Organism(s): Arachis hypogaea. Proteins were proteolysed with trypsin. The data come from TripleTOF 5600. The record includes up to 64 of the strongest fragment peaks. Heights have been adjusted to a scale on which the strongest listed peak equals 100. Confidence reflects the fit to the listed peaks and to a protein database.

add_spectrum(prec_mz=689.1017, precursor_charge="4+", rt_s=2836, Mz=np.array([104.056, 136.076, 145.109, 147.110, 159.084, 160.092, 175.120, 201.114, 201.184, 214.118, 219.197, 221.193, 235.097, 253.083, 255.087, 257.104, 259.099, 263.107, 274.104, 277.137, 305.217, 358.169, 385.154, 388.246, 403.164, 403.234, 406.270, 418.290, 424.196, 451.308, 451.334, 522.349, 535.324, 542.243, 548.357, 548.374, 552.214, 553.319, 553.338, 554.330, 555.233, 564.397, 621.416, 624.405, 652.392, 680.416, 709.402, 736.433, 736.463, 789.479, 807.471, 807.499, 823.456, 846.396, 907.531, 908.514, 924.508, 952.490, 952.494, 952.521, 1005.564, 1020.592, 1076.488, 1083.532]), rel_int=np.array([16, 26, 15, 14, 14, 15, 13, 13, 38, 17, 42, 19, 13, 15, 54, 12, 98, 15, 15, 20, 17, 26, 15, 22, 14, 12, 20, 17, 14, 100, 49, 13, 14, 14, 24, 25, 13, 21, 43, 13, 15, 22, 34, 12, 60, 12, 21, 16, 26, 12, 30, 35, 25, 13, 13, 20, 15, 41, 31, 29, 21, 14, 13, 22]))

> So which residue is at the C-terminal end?
The residue is lysine (K).

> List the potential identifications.
[iTRAQ8plex]-TFVGNEMFDGTMVNVADGLK[iTRAQ8plex]
Match confidence: almost certain, 99%

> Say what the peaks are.
- 104.06: M immonium
- 451.31: y1
- 535.32: b2-H2O
- 553.34: b2
- 564.40: y2
- 621.42: y3
- 624.41: a3
- 652.39: b3
- 709.40: b4
- 736.43: y4
- 789.48: y5-H2O
- 807.50: y5
- 823.46: b5
- 924.51: a6
- 952.49: b6
- 1020.59: y7
- 1083.53: b7